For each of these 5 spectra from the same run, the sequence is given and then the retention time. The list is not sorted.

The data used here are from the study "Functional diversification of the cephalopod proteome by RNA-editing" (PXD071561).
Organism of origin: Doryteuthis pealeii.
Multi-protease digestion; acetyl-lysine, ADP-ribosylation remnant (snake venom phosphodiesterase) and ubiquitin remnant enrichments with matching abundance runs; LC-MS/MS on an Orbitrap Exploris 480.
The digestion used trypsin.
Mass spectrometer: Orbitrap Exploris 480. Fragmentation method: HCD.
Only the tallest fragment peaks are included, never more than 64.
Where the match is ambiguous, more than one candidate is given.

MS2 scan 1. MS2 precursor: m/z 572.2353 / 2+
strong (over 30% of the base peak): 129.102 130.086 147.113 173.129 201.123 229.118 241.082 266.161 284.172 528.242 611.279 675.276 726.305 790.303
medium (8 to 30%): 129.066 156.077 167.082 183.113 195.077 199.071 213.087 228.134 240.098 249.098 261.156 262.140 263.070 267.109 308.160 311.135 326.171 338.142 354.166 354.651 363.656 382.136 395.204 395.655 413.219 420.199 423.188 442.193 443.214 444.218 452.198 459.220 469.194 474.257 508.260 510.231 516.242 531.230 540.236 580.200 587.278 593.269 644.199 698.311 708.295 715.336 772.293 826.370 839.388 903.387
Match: [Gln->pyro-Glu]-QELDM[Oxidation]DEHK [confident, 99%]
Identified fragments:
  147.113 y1
  284.172 y2
  413.219 y3
  528.242 y4
  675.276 y5
  338.142 y5 2+
  790.303 y6
  395.655 y6 2+
  903.387 y7
  452.198 y7 2+
  241.082 b2
  354.166 b3
  469.194 b4
  129.102 y1-H2O
  130.086 y1-NH3
  266.161 y2-H2O
  395.204 y3-H2O
  510.231 y4-H2O
  611.279 y5-CH4SO
  726.305 y6-CH4SO
  772.293 y6-H2O
  363.656 y6-CH4SO 2+
  839.388 y7-CH4SO
  420.199 y7-CH4SO 2+
  213.087 a2
  326.171 a3
  540.236 parent-CH4SO 2+
  382.136 internal-DEH
RT (min): 19.0

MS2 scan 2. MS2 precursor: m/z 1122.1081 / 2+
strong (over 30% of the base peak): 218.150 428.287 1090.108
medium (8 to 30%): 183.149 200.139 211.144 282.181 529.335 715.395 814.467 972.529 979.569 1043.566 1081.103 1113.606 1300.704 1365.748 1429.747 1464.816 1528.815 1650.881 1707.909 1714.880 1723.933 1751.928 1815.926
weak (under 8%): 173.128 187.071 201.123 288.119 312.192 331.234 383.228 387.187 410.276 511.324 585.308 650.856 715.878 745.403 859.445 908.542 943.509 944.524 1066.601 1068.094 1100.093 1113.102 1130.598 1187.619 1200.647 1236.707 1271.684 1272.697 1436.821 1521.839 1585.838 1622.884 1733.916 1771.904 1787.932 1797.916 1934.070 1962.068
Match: TVM[Oxidation]GRIANLASGLEVGETPIAK [confident, 99%]
Identified fragments:
  218.150 y2
  331.234 y3
  428.287 y4
  529.335 y5
  715.395 y7
  814.467 y8
  943.509 y9
  1113.606 y11
  1200.647 y12
  1271.684 y13
  201.123 b2
  745.403 b7
  859.445 b8
  972.529 b9
  1043.566 b10
  1130.598 b11
  1187.619 b12
  1300.704 b13
  650.856 b13 2+
  1429.747 b14
  1528.815 b15
  1585.838 b16
  1714.880 b17
  1815.926 b18
  200.139 y2-H2O
  410.276 y4-H2O
  511.324 y5-H2O
  979.569 b10-CH4SO
  1066.601 b11-CH4SO
  585.308 b12-H2O 2+
  1236.707 b13-CH4SO
  1365.748 b14-CH4SO
  1464.816 b15-CH4SO
  1521.839 b16-CH4SO
  1650.881 b17-CH4SO
  1751.928 b18-CH4SO
  1797.916 b18-H2O
  1962.068 b20-CH4SO
  173.128 a2
  1787.932 a18
  1090.108 parent-CH4SO 2+
  1113.102 parent-H2O 2+
  183.149 internal-PI-CO
  187.071 internal-GE
  211.144 internal-PI
  282.181 internal-PIA
  288.119 internal-GET
  312.192 internal-TPI
  383.228 internal-TPIA
  387.187 internal-SGLE
  1272.697 y13 13C
RT (min): 62.7

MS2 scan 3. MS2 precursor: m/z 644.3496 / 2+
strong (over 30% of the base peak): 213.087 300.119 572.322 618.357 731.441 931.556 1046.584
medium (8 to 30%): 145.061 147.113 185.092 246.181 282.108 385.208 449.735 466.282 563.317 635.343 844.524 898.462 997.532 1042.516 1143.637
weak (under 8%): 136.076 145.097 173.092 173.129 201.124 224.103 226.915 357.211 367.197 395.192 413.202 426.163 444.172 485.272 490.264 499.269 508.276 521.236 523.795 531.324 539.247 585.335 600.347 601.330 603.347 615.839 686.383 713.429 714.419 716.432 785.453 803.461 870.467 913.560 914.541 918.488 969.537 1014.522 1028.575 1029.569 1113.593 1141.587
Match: GSPDSILSREVK [confident, 99%]
Identified fragments:
  147.113 y1
  246.181 y2
  531.324 y4
  618.357 y5
  731.441 y6
  844.524 y7
  931.556 y8
  466.282 y8 2+
  1046.584 y9
  523.795 y9 2+
  1143.637 y10
  572.322 y10 2+
  615.839 y11 2+
  145.061 b2
  444.172 b5
  1042.516 b10
  1141.587 b11
  357.211 y3-H2O
  600.347 y5-H2O
  601.330 y5-NH3
  713.429 y6-H2O
  714.419 y6-NH3
  1028.575 y9-H2O
  563.317 y10-H2O 2+
  224.103 b3-H2O
  426.163 b5-H2O
  539.247 b6-H2O
  1014.522 a10
  1113.593 a11
  635.343 parent-H2O 2+
  173.129 internal-SI-CO
  185.092 internal-SP
  201.124 internal-SI
  213.087 internal-PD
  282.108 internal-SPD-H2O
  300.119 internal-SPD
  413.202 internal-PDSI
  1029.569 y9-H2O 13C
RT (min): 38.3

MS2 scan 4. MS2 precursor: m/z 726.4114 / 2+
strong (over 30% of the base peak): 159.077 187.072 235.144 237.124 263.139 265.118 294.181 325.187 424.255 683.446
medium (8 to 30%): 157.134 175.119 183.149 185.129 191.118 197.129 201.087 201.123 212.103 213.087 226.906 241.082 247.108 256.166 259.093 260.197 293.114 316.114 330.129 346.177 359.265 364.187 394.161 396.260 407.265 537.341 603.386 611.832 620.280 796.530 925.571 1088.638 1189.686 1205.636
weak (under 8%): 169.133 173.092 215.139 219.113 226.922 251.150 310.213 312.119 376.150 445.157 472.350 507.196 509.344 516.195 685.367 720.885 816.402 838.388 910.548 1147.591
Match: VYTYEIPNLVLK [confident, 99%]
Identified fragments:
  260.197 y2
  359.265 y3
  472.350 y4
  683.446 y6
  796.530 y7
  925.571 y8
  1088.638 y9
  1189.686 y10
  263.139 b2
  364.187 b3
  346.177 b3-H2O
  235.144 a2
  325.187 internal-IPN
  376.150 internal-TYE-H2O
  394.161 internal-TYE
  424.255 internal-PNLV
  537.341 internal-PNLVL
RT (min): 69.8

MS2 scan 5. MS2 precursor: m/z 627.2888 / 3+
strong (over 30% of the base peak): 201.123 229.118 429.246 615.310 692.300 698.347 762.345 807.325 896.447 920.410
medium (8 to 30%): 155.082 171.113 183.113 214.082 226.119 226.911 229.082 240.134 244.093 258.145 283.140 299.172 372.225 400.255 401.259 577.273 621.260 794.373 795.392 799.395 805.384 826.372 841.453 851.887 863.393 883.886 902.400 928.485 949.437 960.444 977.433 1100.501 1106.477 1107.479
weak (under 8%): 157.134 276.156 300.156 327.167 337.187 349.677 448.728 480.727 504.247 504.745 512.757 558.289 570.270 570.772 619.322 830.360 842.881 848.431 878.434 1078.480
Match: LDAYRADDPTM[Oxidation]GEGPQK [confident, 99%]
Identified fragments:
  372.225 y3
  429.246 y4
  558.289 y5
  615.310 y6
  762.345 y7
  863.393 y8
  960.444 y9
  480.727 y9 2+
  826.372 y15 2+
  883.886 y16 2+
  229.118 b2
  300.156 b3
  619.322 b5
  805.384 b7
  920.410 b8
  258.145 y2-NH3
  698.347 y7-CH4SO
  799.395 y8-CH4SO
  896.447 y9-CH4SO
  448.728 y9-CH4SO 2+
  794.373 y15-CH4SO 2+
  851.887 y16-CH4SO 2+
  902.400 b8-H2O
  1100.501 b10-H2O
  201.123 a2
  155.082 internal-GP
  226.119 internal-PQ
  244.093 internal-GEG
  283.140 internal-GPQ
RT (min): 29.4